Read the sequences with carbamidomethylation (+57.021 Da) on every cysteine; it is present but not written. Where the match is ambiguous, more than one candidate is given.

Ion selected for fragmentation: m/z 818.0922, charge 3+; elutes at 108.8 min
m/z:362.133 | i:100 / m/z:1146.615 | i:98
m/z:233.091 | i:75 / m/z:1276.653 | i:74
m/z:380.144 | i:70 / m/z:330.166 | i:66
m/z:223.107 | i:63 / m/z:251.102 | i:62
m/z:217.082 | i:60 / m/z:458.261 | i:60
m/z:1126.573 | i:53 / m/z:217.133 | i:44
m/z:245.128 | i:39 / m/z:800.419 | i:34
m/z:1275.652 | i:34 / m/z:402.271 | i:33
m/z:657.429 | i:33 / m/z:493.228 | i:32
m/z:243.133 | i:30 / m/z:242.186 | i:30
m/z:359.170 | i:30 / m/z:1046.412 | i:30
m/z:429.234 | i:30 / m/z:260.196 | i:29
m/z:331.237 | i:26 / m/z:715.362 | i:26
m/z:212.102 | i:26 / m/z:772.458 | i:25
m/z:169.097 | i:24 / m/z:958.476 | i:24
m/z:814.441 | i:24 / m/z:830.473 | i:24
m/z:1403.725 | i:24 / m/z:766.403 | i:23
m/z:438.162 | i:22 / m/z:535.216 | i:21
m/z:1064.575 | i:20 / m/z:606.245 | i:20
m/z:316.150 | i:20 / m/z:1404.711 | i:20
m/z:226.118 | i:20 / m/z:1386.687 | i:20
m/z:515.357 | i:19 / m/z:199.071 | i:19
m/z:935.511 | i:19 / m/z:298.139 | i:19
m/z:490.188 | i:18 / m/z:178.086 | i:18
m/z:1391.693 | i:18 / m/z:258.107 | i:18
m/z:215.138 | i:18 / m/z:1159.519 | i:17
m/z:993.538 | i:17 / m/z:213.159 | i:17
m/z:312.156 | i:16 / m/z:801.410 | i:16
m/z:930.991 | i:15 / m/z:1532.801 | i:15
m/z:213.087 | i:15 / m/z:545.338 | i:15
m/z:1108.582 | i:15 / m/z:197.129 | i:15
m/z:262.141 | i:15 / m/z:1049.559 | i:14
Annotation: y2 +LK at 260.196, y3 +A at 331.237, y4 +A at 402.271, y5 +L at 515.357, y7 +AA at 657.429, y8 +D at 772.458, y9 +Y at 935.511, y11 +PN at 1146.615, y12 +E at 1275.652, y14^2 +KQ at 766.403, y17^2 +SEI at 930.991, b2 +YS at 251.102, b3 +E at 380.144, b4 +L at 493.228, b9 at 1049.559, b12 +QEP at 1403.725, y2-H2O at 242.186, y15-NH3^2 at 814.441, b2-H2O at 233.091, b3-H2O at 362.133, b12-NH3 at 1386.687, a2 at 223.107, int. SE-H2O at 199.071, int. PN at 212.102, int. LV at 213.159, int. EL-CO at 215.138, int. SE at 217.082, int. EL at 243.133, int. QE at 258.107, int. VSE-H2O at 298.139, int. SEL-H2O at 312.156, int. VSE at 316.150, int. SEL at 330.166, int. SELV at 429.234, int. SEIK at 458.261
Best match: YSELVSEIKQEPNYDAALAALK
Probability: 99%
Modifications: none
Elemental formula: C110H174N26O37
Calculated mass: 2451.2533 Da
Mass error: +0.6 ppm
Matched intensity: 64%
Bond coverage: 16 of 21
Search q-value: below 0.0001
From protein: Thiol peroxidase (tpx, Q1LIT6)
Residues: 145-166
Taxon: Cupriavidus metallidurans
Neutral mass: 2451.255 Da

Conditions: Species sampled: Cupriavidus metallidurans CH34. Experimental condition: medium: Tris-buffered mineral salt medium with sodium gluconate. The protease used was trypsin. Fragmentation was carried out by HCD, with Orbitrap Exploris 480 as the instrument.